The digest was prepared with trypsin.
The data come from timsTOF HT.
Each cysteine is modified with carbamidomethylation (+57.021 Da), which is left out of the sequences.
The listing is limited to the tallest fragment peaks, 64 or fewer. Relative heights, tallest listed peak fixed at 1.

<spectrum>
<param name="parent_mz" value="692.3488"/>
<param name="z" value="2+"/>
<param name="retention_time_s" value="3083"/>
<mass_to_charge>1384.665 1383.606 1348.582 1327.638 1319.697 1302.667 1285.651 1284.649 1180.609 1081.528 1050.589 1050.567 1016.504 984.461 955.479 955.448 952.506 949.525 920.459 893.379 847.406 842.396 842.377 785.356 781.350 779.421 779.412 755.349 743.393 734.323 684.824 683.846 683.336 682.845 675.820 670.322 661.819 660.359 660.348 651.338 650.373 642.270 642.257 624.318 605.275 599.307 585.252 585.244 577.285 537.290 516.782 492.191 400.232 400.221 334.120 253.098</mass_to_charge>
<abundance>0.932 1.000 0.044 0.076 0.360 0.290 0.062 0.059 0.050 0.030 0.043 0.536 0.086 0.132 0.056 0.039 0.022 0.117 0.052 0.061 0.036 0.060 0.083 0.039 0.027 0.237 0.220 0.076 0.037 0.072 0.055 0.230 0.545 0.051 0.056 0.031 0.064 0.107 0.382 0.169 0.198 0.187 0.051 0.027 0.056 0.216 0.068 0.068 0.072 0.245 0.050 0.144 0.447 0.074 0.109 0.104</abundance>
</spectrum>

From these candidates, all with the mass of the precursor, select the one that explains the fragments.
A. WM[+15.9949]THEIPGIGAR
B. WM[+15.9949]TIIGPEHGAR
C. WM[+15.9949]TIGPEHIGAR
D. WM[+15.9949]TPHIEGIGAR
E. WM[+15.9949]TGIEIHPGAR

Choose E, WM[+15.9949]TGIEIHPGAR. b and y ions with a match: 5 for A, 5 for B, 7 for C, 5 for D and 14 for E.

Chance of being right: 0.99
Matched peaks: 334.120 is b2 | 400.232 is y4 | 492.191 is b4 | 516.782 is y10-18^2 | 537.290 is y5 | 577.285 is a5 | 599.307 is y11^2 | 605.275 is b5 | 650.373 is y6 | 660.348 is precursor-64^2 | 670.322 is b6-64 | 683.336 is precursor-18^2 | 734.323 is b6 | 779.412 is y7 | 847.406 is b7 | 920.459 is b8-64 | 949.525 is y9 | 984.461 is b8 | 1050.567 is y10 | 1081.528 is b9